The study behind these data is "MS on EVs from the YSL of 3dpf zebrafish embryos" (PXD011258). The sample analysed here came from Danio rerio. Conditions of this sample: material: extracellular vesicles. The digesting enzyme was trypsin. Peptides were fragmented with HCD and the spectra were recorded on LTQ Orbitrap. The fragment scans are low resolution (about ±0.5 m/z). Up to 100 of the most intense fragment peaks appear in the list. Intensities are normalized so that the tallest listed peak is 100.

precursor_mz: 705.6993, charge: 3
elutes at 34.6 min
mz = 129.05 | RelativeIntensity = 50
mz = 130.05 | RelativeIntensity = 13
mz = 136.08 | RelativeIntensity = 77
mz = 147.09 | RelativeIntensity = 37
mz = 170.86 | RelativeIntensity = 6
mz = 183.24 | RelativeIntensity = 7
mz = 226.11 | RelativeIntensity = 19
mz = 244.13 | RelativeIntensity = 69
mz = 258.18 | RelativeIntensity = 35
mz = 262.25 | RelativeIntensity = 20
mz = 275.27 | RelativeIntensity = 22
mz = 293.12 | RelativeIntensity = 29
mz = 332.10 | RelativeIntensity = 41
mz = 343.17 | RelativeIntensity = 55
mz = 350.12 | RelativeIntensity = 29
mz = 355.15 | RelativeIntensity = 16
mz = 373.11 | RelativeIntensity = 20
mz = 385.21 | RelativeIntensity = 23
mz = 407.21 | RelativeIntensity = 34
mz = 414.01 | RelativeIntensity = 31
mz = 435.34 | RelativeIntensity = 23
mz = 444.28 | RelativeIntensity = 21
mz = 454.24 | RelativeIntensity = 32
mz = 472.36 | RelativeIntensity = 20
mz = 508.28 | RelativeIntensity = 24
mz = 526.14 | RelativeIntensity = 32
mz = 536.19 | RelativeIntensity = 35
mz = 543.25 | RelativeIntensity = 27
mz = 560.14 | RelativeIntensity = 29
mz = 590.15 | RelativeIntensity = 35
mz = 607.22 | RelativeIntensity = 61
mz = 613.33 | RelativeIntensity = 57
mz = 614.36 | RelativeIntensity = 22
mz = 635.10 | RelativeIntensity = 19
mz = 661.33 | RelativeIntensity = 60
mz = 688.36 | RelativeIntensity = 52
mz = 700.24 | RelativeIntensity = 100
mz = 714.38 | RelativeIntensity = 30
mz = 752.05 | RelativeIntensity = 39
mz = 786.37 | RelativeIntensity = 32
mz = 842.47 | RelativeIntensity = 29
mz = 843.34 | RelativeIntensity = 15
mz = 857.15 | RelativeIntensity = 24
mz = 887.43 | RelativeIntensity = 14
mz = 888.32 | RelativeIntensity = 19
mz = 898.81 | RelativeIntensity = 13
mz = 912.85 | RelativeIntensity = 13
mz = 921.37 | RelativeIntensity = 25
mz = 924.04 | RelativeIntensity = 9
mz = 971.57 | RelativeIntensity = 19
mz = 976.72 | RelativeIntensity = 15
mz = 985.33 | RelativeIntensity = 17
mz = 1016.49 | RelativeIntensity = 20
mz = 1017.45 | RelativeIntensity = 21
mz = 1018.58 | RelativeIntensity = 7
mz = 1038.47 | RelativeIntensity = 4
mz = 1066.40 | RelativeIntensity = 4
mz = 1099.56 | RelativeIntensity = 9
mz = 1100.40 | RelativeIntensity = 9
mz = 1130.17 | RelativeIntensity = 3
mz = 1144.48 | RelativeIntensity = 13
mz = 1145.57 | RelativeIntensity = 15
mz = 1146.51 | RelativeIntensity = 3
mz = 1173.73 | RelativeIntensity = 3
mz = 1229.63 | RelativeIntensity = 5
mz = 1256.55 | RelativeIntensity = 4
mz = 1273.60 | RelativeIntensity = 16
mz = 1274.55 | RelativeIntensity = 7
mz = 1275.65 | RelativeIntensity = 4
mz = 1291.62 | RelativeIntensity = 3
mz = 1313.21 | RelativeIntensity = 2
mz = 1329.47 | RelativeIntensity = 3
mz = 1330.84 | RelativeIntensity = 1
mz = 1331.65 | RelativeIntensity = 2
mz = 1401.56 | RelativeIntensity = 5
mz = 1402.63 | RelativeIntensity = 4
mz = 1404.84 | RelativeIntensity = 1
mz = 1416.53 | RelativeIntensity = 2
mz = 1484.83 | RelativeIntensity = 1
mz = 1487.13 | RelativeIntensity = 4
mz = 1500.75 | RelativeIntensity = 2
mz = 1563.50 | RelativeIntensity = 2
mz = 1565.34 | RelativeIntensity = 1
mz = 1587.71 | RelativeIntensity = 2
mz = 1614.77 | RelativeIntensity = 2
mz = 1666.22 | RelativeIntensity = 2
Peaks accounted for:
y1	147.09
y2	275.27
y5	613.33
y6	714.38
y7	842.47
y8	971.57
y9	1099.56
b2++	136.08
b3	385.21
b7	786.37
b8	887.43
b9	1016.49
b10	1144.48
b11	1273.60
b12	1401.56
b13++	752.05
b16++	921.37
b17++	985.33
y1-H2O	129.05
b11-NH3	1256.55
b8++ or y11+++	444.28
b15++ or y15-H2O++	857.15
y5 M+1	614.36
y7 M+1	843.34
b11 M+1	1274.55
b12 M+1	1402.63
Likeliest peptide: IRDQMAATEQEKTPLQQK
P(correct): 99%
Elemental formula: C88H151N27O31S; Theoretical neutral mass: 2114.0790 Da; Intensity explained: 36%; Bonds covered: 11 of 17; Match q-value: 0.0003; Measured neutral mass: 2114.076 Da